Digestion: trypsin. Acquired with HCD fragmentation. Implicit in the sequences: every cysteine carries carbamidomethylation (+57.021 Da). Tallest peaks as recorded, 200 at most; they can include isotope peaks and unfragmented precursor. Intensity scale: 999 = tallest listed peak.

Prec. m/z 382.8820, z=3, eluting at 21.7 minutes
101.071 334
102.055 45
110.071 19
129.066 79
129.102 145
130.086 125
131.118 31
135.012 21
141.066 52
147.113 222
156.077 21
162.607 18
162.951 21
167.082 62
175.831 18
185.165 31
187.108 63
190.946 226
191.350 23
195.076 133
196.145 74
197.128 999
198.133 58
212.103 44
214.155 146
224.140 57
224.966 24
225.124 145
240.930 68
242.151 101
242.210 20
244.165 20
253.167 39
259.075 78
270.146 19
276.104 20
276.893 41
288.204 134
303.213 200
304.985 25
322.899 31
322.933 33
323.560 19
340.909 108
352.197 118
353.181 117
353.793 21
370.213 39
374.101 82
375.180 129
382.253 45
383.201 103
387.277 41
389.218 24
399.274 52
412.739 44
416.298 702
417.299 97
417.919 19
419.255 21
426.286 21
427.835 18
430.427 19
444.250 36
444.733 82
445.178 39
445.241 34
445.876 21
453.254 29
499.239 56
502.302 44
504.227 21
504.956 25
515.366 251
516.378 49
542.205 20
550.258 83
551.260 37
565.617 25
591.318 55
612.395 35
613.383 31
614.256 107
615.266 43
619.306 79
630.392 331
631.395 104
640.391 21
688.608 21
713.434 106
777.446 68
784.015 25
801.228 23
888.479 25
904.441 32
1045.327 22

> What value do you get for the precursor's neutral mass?
1145.624 Da, from (m/z − 1.00728) × 3.

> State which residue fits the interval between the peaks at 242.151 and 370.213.
That is a gap of 128.062, so it matches glutamine (Q) (residue mass 128.059).

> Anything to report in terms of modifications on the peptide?
Yes. Modification list: oxidation on M4.

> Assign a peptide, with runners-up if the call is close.
QLQM[Oxidation]DVIRK
Confidence in the match: near certain

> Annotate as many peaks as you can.
mz,ion
416.298,y3
101.071,a1
630.392,y5
515.366,y4
147.113,y1
303.213,y2
214.155,a2
129.102,y1-H2O
225.124,b2-NH3
130.086,y1-NH3
352.197,b3-H2O
353.181,b3-NH3
614.256,b5-H2O
713.434,y6-CH4SO
631.395,y5 M+1
242.151,b2
417.299,y3 M+1
444.733,y7-NH3++
224.140,b2-H2O
499.239,b4-H2O
399.274,y3-NH3
370.213,b3
389.218,y6++